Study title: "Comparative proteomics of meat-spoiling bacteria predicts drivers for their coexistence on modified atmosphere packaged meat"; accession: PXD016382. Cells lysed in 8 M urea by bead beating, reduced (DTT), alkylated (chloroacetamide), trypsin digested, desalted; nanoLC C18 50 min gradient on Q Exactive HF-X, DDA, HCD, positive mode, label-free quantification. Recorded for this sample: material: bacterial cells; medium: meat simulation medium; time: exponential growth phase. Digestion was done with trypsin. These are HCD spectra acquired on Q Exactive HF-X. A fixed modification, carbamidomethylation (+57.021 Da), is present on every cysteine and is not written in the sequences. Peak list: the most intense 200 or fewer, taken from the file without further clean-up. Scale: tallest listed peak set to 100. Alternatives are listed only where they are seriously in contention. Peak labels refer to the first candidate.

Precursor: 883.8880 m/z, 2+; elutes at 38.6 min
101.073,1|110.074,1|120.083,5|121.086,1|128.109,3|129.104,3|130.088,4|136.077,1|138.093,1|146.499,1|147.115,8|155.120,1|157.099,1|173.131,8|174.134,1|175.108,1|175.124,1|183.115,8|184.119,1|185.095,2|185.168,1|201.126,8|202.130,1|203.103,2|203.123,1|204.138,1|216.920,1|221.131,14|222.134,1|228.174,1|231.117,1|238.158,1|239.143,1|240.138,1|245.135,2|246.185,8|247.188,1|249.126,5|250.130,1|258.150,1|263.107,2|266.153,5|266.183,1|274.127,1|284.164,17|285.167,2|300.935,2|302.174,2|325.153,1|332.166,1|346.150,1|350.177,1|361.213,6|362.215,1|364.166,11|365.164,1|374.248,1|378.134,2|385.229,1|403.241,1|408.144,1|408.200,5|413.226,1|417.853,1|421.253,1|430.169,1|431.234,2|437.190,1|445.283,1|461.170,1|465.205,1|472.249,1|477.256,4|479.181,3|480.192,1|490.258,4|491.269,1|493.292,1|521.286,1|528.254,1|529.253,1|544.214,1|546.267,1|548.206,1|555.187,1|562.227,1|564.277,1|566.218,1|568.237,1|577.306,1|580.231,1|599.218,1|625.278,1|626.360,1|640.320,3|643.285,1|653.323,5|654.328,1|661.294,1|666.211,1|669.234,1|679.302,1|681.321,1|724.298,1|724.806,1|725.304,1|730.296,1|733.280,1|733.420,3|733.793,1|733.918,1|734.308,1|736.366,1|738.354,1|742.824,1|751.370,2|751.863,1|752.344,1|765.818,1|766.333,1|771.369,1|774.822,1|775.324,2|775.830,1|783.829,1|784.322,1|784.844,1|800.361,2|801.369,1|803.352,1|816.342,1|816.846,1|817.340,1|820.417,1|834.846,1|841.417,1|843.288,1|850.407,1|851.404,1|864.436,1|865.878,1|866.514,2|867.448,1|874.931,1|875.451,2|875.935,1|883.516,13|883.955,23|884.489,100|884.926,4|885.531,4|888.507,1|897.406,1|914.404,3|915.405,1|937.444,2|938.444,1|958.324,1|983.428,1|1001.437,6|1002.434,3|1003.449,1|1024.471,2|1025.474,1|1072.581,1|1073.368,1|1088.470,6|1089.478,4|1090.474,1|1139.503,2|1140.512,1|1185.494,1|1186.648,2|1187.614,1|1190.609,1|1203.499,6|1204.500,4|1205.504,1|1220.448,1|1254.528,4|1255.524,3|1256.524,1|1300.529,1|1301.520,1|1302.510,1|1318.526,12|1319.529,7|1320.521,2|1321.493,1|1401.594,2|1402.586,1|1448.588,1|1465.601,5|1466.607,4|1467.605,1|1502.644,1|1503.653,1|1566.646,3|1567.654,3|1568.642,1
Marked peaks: 147.115 [y1], 246.185 [y2], 361.213 [y3], 490.258 [y4], 653.323 [y5], 800.361 [y6], 914.404 [y7], 1001.437 [y8], 1088.470 [y9], 1203.499 [y10], 1318.526 [y11], 1465.601 [y12], 1566.646 [y13], 783.829 [y13^2], 201.126 [b2], 302.174 [b3], 564.277 [b5], 679.302 [b6], 766.333 [b7], 129.104 [y1-18], 130.088 [y1-17], 228.174 [y2-18], 472.249 [y4-18], 736.366 [y6-64], 850.407 [y7-64], 937.444 [y8-64], 983.428 [y8-18], 1024.471 [y9-64], 1139.503 [y10-64], 1185.494 [y10-18], 1254.528 [y11-64], 1300.529 [y11-18], 1401.594 [y12-64], 724.298 [y12-18^2], 1502.644 [y13-64], 774.822 [y13-18^2], 183.115 [b2-18], 284.164 [b3-18], 431.234 [b4-18], 546.267 [b5-18], 661.294 [b6-18], 173.131 [a2], 221.131 [internal TF-28], 231.117 [internal TF-18], 249.126 [internal TF], 263.107 [internal FD], 332.166 [internal TTF-18], 350.177 [internal TTF], 378.134 [internal FDD], 408.144 [internal YED], 465.205 [internal TTFD], 479.181 [internal TFDD], 120.083 [Imm-F], 136.077 [Imm-Y], 121.086 [Imm-F 13C], 174.134 [a2 13C], 184.119 [b2-18 13C], 202.130 [b2 13C], 222.134 [internal TF-28 13C], 247.188 [y2 13C], 250.130 [internal TF 13C], 285.167 [b3-18 13C], 362.215 [y3 13C], 654.328 [y5 13C], 724.806 [y12-18^2 13C], 725.304 [y12-18^2 13C2], 775.324 [y13-18^2 13C], 775.830 [y13-18^2 13C2], 801.369 [y6 13C], 851.404 [y7-64 13C], 915.405 [y7 13C], 938.444 [y8-64 13C], 1002.434 [y8 13C], 1025.474 [y9-64 13C], 1089.478 [y9 13C], 1090.474 [y9 13C2], 1140.512 [y10-64 13C], 1204.500 [y10 13C], 1205.504 [y10 13C2], 1255.524 [y11-64 13C], 1256.524 [y11-64 13C2], 1319.529 [y11 13C], 1320.521 [y11 13C2], 1402.586 [y12-64 13C], 1466.607 [y12 13C], 1467.605 [y12 13C2], 1503.653 [y13-64 13C], 1567.654 [y13 13C]
Suggested sequence: VTTFDDSSNM(ox)YEDVK, probability 0.99
Modified residues: oxidation on M10; Formula: C74H111N17O31S; Theoretical neutral mass: 1765.7353 Da; Share of listed intensity explained: 48%; Bond coverage: 13 of 14; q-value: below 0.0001; Precursor neutral mass: 1765.761 Da